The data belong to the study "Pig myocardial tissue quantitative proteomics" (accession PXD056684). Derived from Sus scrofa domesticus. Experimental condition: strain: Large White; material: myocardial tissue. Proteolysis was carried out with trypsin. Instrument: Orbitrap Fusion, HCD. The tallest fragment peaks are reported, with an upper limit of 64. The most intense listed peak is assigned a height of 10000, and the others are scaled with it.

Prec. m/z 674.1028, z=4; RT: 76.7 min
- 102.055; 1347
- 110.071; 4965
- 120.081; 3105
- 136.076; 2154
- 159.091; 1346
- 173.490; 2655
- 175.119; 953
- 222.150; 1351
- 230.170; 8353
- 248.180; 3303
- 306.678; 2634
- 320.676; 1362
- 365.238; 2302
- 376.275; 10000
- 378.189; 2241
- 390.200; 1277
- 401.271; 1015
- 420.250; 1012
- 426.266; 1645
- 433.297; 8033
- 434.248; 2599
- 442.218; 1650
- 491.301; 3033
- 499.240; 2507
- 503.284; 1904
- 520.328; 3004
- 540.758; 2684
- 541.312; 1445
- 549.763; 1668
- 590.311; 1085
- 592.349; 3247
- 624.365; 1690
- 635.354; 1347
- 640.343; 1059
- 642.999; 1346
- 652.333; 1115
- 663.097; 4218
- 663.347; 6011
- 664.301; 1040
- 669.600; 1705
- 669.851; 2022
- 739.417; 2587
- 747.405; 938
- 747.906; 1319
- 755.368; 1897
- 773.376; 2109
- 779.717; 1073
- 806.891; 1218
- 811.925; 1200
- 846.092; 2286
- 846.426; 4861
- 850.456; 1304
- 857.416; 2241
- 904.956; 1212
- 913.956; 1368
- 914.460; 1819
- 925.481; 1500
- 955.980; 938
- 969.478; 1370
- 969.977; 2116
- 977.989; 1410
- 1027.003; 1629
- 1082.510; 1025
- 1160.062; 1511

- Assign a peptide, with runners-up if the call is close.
  [TMT6plex]-GRPTPEITWSREEGEFTDK[TMT6plex] (99%)

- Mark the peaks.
  376.275 (y1), 230.170 (tag ion), 592.349 (y3), 120.081 (Imm-F), 491.301 (y2), 434.248 (b6++), 739.417 (y4), 857.416 (y12++), 969.977 (b15-NH3++ 13C), 773.376 (b18+++), 669.851 (precursor-NH3++++), 914.460 (y13++ 13C), 669.600 (precursor-H2O++++), 624.365 (b4-NH3), 426.266 (b2-NH3), 1027.003 (y15++), 925.481 (y6), 541.312 (b8++), 977.989 (b15++), 969.478 (b15-NH3++), 913.956 (y13++), 222.150 (b2++), 102.055 (Imm-E), 159.091 (Imm-W), 747.906 (b11-NH3++ 13C), 850.456 (b6-NH3), 806.891 (y11++), 904.956 (b14-NH3++), 811.925 (b12-NH3++), 652.333 (b15+++), 590.311 (b13+++), 747.405 (b11-NH3++)

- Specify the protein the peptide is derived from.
  Titin (A0A480SN35), residues 18825 to 18843 (other genes whose proteins hold it: 19).

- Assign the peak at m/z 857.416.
  m/z: 857.416 | Ion: y12++ | Description: the last 12 residues (TWSREEGEFTDK), charge 2+

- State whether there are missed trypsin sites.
  1 left uncut: after R11.